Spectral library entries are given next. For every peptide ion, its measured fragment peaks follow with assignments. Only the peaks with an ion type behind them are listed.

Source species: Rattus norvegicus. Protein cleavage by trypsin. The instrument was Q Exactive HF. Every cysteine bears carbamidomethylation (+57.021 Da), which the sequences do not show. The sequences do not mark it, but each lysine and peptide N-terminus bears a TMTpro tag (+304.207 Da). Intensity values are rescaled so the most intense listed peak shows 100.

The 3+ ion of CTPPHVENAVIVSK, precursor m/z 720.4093
110.07(10) immonium H;
305.21(5) whole tag;
414.20(4) internal VENA;
451.32(20) y1;
465.25(7) b1;
538.30(4) a2;
538.35(46) y2;
548.28(8) b2-H2O;
566.29(48) b2;
635.35(6) a3;
637.42(44) y3;
645.33(12) b3-H2O;
646.82(3) b9-H2O++;
647.32(5) b9-NH3++;
663.35(15) b3;
674.33(2) internal PPHVEN;
750.51(45) y4;
760.40(3) b4;
849.57(19) y5;
869.46(44) a5;
897.46(93) b5;
920.61(8) y6;
968.53(10) a6;
996.53(30) b6;
1034.65(6) y7;
1097.57(6) a7;
1125.57(39) b7;
1163.70(8) y8;
1211.62(13) a8;
1222.59(3) b8-NH3;
1239.61(69) b8;
1262.77(3) y9;
1282.65(9) a9;
1310.65(100) b9;
1381.72(9) a10;
1392.69(5) b10-NH3;
1409.72(26) b10;
1522.80(7) b11;
1593.93(7) y12
ID confidence: confident, 99%

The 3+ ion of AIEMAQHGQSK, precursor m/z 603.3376
110.07(100) immonium H;
195.09(9) internal HG;
305.21(15) whole tag;
323.15(4) internal QHG;
376.25(17) b1;
451.32(21) y1;
489.34(16) b2;
538.35(42) y2;
590.38(4) a3;
618.38(59) b3;
635.83(5) b9++;
649.38(8) y3-NH3;
666.41(19) y3;
706.41(4) y4-NH3;
721.43(9) a4;
723.43(87) y4;
749.42(52) b4;
792.46(5) a5;
820.46(62) b5;
860.49(60) y5;
920.52(13) a6;
948.51(65) b6;
971.52(5) y6-NH3;
1059.59(10) y7;
1085.57(11) b7;
1114.60(4) a8;
1142.60(16) b8;
1319.67(5) y9;
1808.00(34) precursor
ID confidence: confident, 99%

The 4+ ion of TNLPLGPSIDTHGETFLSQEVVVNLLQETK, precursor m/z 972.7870
110.07(6) immonium H;
120.08(11) immonium F;
214.12(5) internal VN;
216.10(24) internal SQ;
258.11(5) internal QE;
329.18(8) internal LSQ;
396.23(5) y4-H2O++;
451.32(28) y1;
552.37(40) y2;
663.40(6) y3-H2O;
681.41(32) y3;
791.46(5) y4-H2O;
792.44(14) y4-NH3;
809.47(37) y4;
922.55(21) y5;
984.01(7) b16-H2O++;
1149.69(7) y7;
1312.75(5) b10;
1736.91(6) b14;
1837.96(11) b15;
1957.04(6) a16;
1985.03(25) b16;
2098.12(33) b17;
2167.14(17) b18-H2O;
2185.15(17) b18;
2295.19(18) b19-H2O;
2424.23(20) b20-H2O;
2442.25(100) b20;
2513.32(8) a21;
2523.30(16) b21-H2O;
2541.32(51) b21;
2640.39(19) b22
ID confidence: confident, 99%

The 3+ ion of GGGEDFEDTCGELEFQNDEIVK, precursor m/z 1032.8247
120.08(36) immonium F;
243.13(10) internal EL;
276.13(11) internal FQ;
305.21(13) whole tag;
341.11(7) internal NDE-H2O;
347.10(16) internal CGE;
359.12(7) internal NDE;
362.24(5) b1;
451.32(100) y1;
550.39(85) y2;
605.32(14) b4;
663.47(29) y3;
720.35(55) b5;
792.52(21) y4;
867.42(51) b6;
907.54(21) y5;
968.46(5) a7;
996.46(60) b7;
1004.57(6) y6-NH3;
1021.59(36) y6;
1093.48(5) b8-H2O;
1111.49(60) b8;
1131.63(5) y7-H2O;
1132.62(8) y7-NH3;
1149.65(13) y7;
1184.54(5) a9;
1194.52(25) b9-H2O;
1212.53(52) b9;
1296.71(19) y8;
1344.57(6) a10;
1354.56(8) b10-H2O;
1372.56(15) b10;
1425.76(11) y9;
1429.59(13) b11;
1530.63(6) a12;
1540.62(12) b12-H2O;
1558.63(33) b12;
1671.71(12) b13;
1800.75(13) b14
ID confidence: confident, 99%

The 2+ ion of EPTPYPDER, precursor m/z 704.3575
136.08(3) immonium Y;
158.09(3) y1-NH3;
175.12(25) y1;
286.15(2) y2-H2O;
287.14(3) y2-NH3;
304.16(69) y2;
305.21(7) whole tag;
342.13(3) internal PDE;
406.26(9) a1;
434.26(36) b1;
459.22(2) internal PTPY;
473.20(3) internal PYPD;
499.22(12) y4-NH3;
516.24(5) y4;
604.36(3) a3;
614.35(3) b3-H2O;
632.36(15) b3;
671.30(2) internal PTPYPD;
759.33(4) y6-NH3;
776.36(11) y6;
864.48(6) a5;
892.47(10) b5;
956.45(4) y8-H2O;
957.44(3) y8-NH3;
974.46(57) y8;
1104.55(14) b7;
1407.72(100) precursor
ID confidence: confident, 99%